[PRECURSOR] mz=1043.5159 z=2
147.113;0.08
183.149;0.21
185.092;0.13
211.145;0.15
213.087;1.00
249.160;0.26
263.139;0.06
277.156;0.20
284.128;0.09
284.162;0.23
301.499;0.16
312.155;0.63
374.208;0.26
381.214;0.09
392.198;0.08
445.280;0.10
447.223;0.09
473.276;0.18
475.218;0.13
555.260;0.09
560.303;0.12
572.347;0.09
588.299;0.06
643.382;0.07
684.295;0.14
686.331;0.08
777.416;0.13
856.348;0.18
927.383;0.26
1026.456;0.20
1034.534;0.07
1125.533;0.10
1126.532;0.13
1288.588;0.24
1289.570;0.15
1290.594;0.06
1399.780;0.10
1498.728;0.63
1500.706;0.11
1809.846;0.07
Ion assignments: 147.113 y1; 249.160 a2; 277.156 b2; 312.155 int. PDV; 374.208 b3; 392.198 y3; 473.276 int. VPIY; 555.260 y4; 572.347 int. PIYVV; 588.299 b5; 643.382 int. PIYVVA; 684.295 y5; 856.348 y7; 927.383 y8; 1026.456 y9; 1125.533 y10; 1126.532 y10 iso1; 1288.588 y11; 1498.728 y13; 1809.846 y16
Interpretation: YLPDVPIYVVAGDEYNMK
Match confidence: 0.98
Close rivals: n/a
Elemental formula: C97H144N20O29S
Intensity explained: 55%
Bonds covered: 12 of 17
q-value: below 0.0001
Source protein: 2-C-methyl-D-erythritol 4-phosphate cytidylyltransferase (ispD, A0ABY6I547)
Taxon: Streptomyces peucetius
Measured neutral mass: 2085.017 Da
Order not fixed by the main ion series: Y1-L2, D4-V5, P6-I7, G12-D13, N16-M17

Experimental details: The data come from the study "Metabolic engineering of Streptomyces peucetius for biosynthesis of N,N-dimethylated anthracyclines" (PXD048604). The material is from Streptomyces peucetius subsp. caesius. Digestion: trypsin. Setup: Q Exactive HF, HCD.